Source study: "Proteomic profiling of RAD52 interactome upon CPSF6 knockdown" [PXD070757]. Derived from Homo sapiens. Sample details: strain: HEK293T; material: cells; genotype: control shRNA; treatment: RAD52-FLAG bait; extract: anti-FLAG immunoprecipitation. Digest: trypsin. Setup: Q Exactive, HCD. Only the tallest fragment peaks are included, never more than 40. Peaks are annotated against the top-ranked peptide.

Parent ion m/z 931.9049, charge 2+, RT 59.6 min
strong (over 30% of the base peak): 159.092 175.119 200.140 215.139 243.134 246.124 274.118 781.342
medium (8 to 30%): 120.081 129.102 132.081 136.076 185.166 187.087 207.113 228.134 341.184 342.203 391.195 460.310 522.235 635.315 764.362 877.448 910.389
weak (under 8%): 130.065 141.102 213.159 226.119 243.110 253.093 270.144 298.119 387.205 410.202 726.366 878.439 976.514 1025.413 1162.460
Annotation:
175.12 y1
781.34 y5
910.39 y6
1025.41 y7
1162.46 y8
274.12 b2
387.21 b3
246.12 a2
136.08 immonium Y
159.09 immonium W
Sequence: SWLWQHDEPC[Carbamidomethyl]YWR
ID confidence: secure, 99%
Monoisotopic mass: 1861.7995 Da
Precursor error: -2.3 ppm
Protein: Small ribosomal subunit protein mS34 (MRPS34, P82930)
Protein positions: 84-96
Taxon: Homo sapiens
Order not fixed by the main ion series: S1-W2, W4-Q5, P9-W12